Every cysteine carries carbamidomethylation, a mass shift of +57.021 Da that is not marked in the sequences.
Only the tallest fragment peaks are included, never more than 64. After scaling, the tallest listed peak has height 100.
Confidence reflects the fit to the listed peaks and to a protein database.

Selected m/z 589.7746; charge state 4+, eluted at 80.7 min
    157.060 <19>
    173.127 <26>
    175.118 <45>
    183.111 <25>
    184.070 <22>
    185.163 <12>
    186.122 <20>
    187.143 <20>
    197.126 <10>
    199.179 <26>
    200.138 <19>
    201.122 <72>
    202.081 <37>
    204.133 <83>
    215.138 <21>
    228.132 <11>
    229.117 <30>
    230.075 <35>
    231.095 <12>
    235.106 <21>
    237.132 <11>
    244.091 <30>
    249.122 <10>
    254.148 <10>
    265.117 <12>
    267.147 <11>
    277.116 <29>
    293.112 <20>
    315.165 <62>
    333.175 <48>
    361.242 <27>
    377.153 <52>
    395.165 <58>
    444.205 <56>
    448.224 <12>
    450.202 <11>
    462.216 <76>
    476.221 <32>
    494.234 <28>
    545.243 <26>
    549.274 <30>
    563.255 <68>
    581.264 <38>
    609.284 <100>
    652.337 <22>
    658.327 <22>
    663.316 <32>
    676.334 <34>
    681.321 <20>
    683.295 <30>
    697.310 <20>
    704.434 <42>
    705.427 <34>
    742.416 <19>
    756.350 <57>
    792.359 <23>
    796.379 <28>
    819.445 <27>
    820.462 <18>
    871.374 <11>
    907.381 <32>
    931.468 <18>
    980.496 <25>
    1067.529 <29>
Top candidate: EQHVSIPSHQVNEDFFEEGK, 90%
Mass error: -3.2 ppm
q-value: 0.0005
Precursor neutral mass: 2355.069 Da
Assignments: 173.127 -> int(SI-CO), 183.111 -> int(SI-H2O), 186.122 -> y2-H2O, 200.138 -> int(QV-CO), 201.122 -> int(SI), 204.133 -> y2, 228.132 -> int(QV), 237.132 -> int(HV), 244.091 -> int(NE), 249.122 -> int(FE-CO), 277.116 -> int(FE), 315.165 -> y3-H2O, 333.175 -> y3, 377.153 -> b3-H2O, 395.165 -> b3, 444.205 -> y4-H2O, 462.216 -> y4, 476.221 -> b4-H2O, 494.234 -> b4, 549.274 -> int(PSHQV), 563.255 -> b5-H2O, 581.264 -> b5, 609.284 -> y5, 663.316 -> int(PSHQVN), 676.334 -> b6-H2O, 756.350 -> y6, 792.359 -> b14-NH3++, 871.374 -> y7

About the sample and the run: The proteins were cleaved with trypsin. Spectra were recorded on Q Exactive using HCD fragmentation.